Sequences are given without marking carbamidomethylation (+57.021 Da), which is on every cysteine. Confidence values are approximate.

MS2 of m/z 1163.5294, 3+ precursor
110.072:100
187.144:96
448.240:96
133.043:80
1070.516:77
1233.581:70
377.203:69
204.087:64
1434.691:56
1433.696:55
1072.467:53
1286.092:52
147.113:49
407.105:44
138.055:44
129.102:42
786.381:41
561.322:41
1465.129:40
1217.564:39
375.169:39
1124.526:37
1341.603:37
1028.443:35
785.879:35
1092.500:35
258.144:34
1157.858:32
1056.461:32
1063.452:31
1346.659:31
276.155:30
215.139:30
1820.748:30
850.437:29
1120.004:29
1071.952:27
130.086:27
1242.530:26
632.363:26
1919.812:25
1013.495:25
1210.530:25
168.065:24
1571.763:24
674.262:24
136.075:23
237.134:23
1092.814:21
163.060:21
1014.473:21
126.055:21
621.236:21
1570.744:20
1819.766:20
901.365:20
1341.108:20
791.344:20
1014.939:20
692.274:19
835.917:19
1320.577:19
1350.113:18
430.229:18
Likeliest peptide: TLCMDAVQHWGNQYDVHSLYGYSMAIATEK
Assignment confidence: high, 99%
Mods: only the fixed ones
Calculated monoisotopic mass: 3487.5635 Da
Matched intensity: 71%
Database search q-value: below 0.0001
Precursor neutral mass: 3487.566 Da
Order not fixed by the main ion series: T1-L2, M4-D5, Q8-H9, G11-D15, S23-M24
Fragment annotation: 110.072 = imm(H); 129.102 = y1-H2O; 130.086 = y1-NH3; 133.043 = imm(C(cam)); 136.075 = imm(Y); 147.113 = y1; 187.144 = a2; 215.139 = b2; 237.134 = int VH; 258.144 = y2-H2O; 276.155 = y2; 375.169 = b3; 377.203 = y3; 407.105 = int CMD; 430.229 = y4-H2O; 448.240 = y4; 561.322 = y5; 621.236 = b5; 632.363 = y6; 674.262 = b6-H2O; 692.274 = b6; 785.879 = y14²⁺; 786.381 = y14²⁺ M+1; 791.344 = b7; 850.437 = y8; 901.365 = b15-H2O²⁺; 1013.495 = y9; 1028.443 = b17²⁺; 1056.461 = b9; 1063.452 = b18-NH3²⁺; 1070.516 = y10; 1071.952 = b18²⁺; 1157.858 = precursor-NH3³⁺; 1233.581 = y11; 1242.530 = b10; 1341.108 = y23-NH3²⁺; 1341.603 = y23-NH3²⁺ M+1; 1346.659 = y12; 1433.696 = y13; 1434.691 = y25²⁺; 1570.744 = y14; 1819.766 = b15

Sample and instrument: Taxon: Mus musculus. Proteins were digested with trypsin.